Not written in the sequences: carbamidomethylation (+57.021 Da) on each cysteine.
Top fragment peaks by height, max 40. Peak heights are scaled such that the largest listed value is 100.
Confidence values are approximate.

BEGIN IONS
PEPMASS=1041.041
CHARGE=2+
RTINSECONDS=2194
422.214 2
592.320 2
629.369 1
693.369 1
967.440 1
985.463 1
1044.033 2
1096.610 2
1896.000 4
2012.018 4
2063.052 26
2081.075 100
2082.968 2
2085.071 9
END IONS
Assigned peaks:
422.21: b4
592.32: b6
629.37: y7
693.37: b7
985.46: b9
1096.61: y12
1896.00: y19
2081.08: precursor
Candidate: QGHVGLTYEPALADGALAAAR 90%
Molecular formula: C91H145N27O29 | Matched intensity: 73% | From protein: Carboxypeptidase G2 (CCNA_01677, A0A0H3C8N3) | Order not fixed by the main ion series: Q1-G2, H3-V4, G5-L6, Y8-E9, P10-D14, G15-R21

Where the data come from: Taxon: Caulobacter vibrioides NA1000. Conditions of this sample: strain: NA1000; material: whole cells. Protease for the digest: trypsin. The instrument used was timsTOF Pro.